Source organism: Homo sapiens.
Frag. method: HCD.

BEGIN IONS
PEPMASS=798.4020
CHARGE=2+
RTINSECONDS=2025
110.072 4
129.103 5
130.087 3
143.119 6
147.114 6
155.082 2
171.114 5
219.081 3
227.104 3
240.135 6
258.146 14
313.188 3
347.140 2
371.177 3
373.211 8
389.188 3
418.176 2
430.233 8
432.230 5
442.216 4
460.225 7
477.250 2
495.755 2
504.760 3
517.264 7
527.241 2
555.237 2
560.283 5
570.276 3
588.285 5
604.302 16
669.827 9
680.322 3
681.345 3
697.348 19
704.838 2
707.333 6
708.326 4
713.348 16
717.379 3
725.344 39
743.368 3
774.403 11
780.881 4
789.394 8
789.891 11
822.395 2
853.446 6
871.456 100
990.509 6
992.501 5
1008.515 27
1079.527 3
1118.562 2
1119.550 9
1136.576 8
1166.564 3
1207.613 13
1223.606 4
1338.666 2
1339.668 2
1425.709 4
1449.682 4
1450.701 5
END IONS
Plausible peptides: {"GLSMAQHPGLSSGPEK": "almost certain, 99%"}
Chemical formula: C67H110N20O23S | Monoisotopic mass: 1594.7773 Da | Mass error: +7.6 ppm | Matched intensity: 92% | Residues whose order the peaks leave open: G1-L2, P14-E15
Peak identities:
* 147.114 = y_1
* 373.211 = y_3
* 430.233 = y_4
* 517.264 = y_5
* 604.302 = y_6
* 717.379 = y_7
* 774.403 = y_8
* 871.456 = y_9
* 1008.515 = y_10
* 504.760 = y_10^2
* 1136.576 = y_11
* 1207.613 = y_12
* 1338.666 = y_13
* 669.827 = y_13^2
* 713.348 = y_14^2
* 171.114 = b_2
* 258.146 = b_3
* 389.188 = b_4
* 460.225 = b_5
* 588.285 = b_6
* 725.344 = b_7
* 822.395 = b_8
* 992.501 = b_10
* 1079.527 = b_11
* 1166.564 = b_12
* 1449.682 = b_15
* 129.103 = y_1-H2O
* 130.087 = y_1-NH3
* 853.446 = y_9-H2O
* 990.509 = y_10-H2O
* 495.755 = y_10-H2O^2
* 1118.562 = y_11-H2O
* 1119.550 = y_11-NH3
* 560.283 = y_11-NH3^2
* 704.838 = y_14-NH3^2
* 240.135 = b_3-H2O
* 371.177 = b_4-H2O
* 442.216 = b_5-H2O
* 570.276 = b_6-H2O
* 707.333 = b_7-H2O
* 143.119 = a_2
* 432.230 = a_5
* 697.348 = a_7
* 789.394 = p-H2O^2
* 789.891 = p-NH3^2
* 155.082 = internal PG
* 219.081 = internal SM
* 227.104 = internal PE
* 418.176 = internal SMAQ
* 110.072 = H immonium
* 1339.668 = y_13 iso1